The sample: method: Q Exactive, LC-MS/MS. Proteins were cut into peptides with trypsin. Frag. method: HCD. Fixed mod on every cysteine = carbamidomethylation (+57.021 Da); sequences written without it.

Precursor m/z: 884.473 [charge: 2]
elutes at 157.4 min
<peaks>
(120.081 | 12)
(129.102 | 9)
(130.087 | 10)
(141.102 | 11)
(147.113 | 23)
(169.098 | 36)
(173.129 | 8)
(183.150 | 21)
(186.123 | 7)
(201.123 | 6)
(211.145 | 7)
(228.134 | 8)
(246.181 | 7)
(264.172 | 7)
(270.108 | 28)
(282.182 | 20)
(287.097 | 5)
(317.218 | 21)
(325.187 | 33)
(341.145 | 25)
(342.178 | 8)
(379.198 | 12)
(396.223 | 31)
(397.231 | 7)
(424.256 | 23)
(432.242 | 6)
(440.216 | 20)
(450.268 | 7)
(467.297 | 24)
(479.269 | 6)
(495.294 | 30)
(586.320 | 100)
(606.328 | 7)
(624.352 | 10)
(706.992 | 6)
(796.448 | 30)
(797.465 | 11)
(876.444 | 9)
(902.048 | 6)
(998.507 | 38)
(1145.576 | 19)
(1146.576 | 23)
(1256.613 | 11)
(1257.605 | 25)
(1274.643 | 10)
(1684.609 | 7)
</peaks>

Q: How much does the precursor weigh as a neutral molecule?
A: Neutral mass = 2 × (m/z − 1.00728) = 1766.931 Da.

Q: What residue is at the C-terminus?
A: K = lysine.

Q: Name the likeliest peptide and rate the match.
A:
1) APLNVQFN(+0.98)SPLPGDAVK (high, 99%)

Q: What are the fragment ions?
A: y6 = 586.320 | y10 = 998.507 | b2 = 169.098 | int. PLN = 325.187 | b4 = 396.223 | b5 = 495.294 | y8 = 796.448 | int. PGD = 270.108 | int. PGDA = 341.145 | a5 = 467.297 | y11+i = 1146.576 | int. PLNV = 424.256 | y1 = 147.113 | int. PL-28 = 183.150 | y3 = 317.218 | int. PGDAV = 440.216 | b3 = 282.182 | y11 = 1145.576 | b4-17 = 379.198 | F immonium = 120.081 | a2 = 141.102 | y12-17 = 1256.613 | y1-17 = 130.087 | y1-18 = 129.102 | int. NVQ = 342.178 | int. LN = 228.134 | int. PL = 211.145 | b6-17 = 606.328 | b3-18 = 264.172 | y2 = 246.181 | y4 = 432.242

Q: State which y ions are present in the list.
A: y1, y2, y3, y4, y6, y8, y10 and y11.

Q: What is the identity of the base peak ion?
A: The ion at m/z 586.320 is y6, corresponding to the last 6 residues (PGDAVK), charge 1+.